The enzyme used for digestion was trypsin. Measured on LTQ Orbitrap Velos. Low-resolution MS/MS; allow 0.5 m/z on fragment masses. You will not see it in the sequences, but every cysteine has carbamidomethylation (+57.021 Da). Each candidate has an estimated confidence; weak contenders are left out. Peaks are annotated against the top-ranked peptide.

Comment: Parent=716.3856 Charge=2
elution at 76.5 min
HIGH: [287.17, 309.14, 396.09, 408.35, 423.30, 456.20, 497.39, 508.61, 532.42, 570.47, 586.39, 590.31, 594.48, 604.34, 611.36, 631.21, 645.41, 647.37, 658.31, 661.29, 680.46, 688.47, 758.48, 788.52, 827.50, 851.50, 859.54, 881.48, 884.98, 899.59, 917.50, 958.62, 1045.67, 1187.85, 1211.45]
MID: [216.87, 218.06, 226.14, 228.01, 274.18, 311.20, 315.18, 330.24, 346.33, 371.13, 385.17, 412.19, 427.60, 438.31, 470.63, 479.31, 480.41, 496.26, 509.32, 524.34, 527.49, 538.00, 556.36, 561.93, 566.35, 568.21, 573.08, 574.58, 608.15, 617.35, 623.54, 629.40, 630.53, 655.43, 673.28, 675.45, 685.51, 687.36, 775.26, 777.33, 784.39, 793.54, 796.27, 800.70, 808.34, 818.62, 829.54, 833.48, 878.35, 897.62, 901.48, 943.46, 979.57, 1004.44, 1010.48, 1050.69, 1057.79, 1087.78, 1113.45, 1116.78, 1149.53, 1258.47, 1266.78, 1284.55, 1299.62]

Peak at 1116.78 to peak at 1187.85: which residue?
The distance between the peaks is 71.07, which fits the residue mass of alanine (A), 71.04.

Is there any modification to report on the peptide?
Modifications to report: none.

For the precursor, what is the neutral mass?
Subtract 1.00728 from the m/z and multiply the result by 2: 1430.757 Da.

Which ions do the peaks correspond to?
586.39,y6
687.36,y7
758.48,y8
859.54,y9
958.62,y10
1116.78,y12
1187.85,y13
594.48,y13++
943.46,b10
1266.78,y14-H2O

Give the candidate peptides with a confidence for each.
FPAGTVTATPAEAAK (prob. 99%)

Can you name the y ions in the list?
y6, y7, y8, y9, y10, y12 and y13.

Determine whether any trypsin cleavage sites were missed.
Zero.